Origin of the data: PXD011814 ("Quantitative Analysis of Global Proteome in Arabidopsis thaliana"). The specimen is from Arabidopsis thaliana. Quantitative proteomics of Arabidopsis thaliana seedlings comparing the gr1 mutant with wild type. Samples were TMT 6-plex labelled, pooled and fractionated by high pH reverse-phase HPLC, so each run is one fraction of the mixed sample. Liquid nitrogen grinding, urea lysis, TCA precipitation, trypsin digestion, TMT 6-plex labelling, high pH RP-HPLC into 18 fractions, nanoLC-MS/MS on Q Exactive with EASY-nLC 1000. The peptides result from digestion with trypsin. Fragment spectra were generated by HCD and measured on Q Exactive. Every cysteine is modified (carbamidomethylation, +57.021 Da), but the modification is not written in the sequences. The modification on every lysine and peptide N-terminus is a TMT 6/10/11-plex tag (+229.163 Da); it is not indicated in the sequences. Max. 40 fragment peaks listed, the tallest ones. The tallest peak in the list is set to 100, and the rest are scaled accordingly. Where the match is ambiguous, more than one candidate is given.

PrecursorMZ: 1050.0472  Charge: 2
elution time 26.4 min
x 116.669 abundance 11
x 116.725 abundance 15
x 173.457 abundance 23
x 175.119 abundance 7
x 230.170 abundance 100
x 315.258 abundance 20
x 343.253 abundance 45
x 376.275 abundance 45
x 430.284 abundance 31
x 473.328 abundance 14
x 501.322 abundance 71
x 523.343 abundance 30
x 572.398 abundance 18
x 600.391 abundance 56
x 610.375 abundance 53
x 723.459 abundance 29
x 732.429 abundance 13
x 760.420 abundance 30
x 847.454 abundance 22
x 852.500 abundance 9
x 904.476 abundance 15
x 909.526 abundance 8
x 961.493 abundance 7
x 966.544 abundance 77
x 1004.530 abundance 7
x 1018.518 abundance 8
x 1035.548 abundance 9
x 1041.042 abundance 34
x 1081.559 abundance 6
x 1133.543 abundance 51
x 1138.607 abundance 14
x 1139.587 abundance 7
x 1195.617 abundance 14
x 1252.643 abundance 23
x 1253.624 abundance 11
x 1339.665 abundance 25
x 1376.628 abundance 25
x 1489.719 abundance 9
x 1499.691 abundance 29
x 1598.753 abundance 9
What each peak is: tag ion 230.17; a1+ 315.26; b1+ 343.25; y1+ 376.28; b2+ 430.28; a3+ 473.33; b3+ 501.32; y2+ 523.34; a4+ 572.40; b4+ 600.39; y3+ 610.38; y4+ 723.46; a5+ 732.43; b5+ 760.42; b6+ 847.45; y5+ 852.50; b7+ 904.48; y6+ 909.53; b8+ 961.49; y7+ 966.54; b9+ 1018.52; precursor-H2O++ 1041.04; y8+ 1081.56; b10+ 1133.54; y10+ 1195.62; y11+ 1252.64; y12+ 1339.67; b13+ 1376.63; b14+ 1489.72; y13+ 1499.69; y14+ 1598.75
Proposed peptide: LSAVCSGGGDGGEISFK
ID confidence: confident
Mods: only the fixed ones | Formula: C84[13C]8H149N21[15N]2O30S | Monoisotopic mass: 2098.0770 Da | Bond coverage: 16 of 16 | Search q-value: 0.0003 | Measured neutral mass: 2098.080 Da | Residues whose order the peaks leave open: none